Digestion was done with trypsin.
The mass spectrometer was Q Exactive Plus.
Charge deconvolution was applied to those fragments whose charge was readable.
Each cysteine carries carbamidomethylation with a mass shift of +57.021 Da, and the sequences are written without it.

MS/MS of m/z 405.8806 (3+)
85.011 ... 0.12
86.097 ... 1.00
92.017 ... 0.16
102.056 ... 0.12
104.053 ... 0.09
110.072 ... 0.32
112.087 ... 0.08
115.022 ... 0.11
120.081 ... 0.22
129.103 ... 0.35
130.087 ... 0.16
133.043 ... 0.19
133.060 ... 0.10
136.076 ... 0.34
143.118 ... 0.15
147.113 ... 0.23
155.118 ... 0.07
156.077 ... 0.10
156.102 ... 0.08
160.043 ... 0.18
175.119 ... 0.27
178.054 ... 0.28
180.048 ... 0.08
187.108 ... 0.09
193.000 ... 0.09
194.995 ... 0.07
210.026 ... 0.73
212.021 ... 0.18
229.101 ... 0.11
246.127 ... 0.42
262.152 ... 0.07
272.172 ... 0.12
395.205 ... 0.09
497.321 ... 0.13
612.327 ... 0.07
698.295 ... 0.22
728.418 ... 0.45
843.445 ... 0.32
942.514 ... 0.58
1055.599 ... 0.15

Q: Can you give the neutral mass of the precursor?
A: The neutral mass is 1214.620 Da, from (m/z − 1.00728) × 3.

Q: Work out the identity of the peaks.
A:
| m/z | ion |
|---|---|
| 175.12 | y1 +R |
| 272.17 | y2 +P |
| 728.42 | y6 |
| 843.45 | y7 +D |
| 942.51 | y8 +V |
| 1055.60 | y9 +L |
| 612.33 | y5-NH3 |
| 133.04 | a1 |
| 246.13 | a2 |
| 86.10 | imm. L/I |
| 112.09 | imm. R-NH3 |

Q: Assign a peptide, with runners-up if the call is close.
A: CLVDVNSRPR - 0.99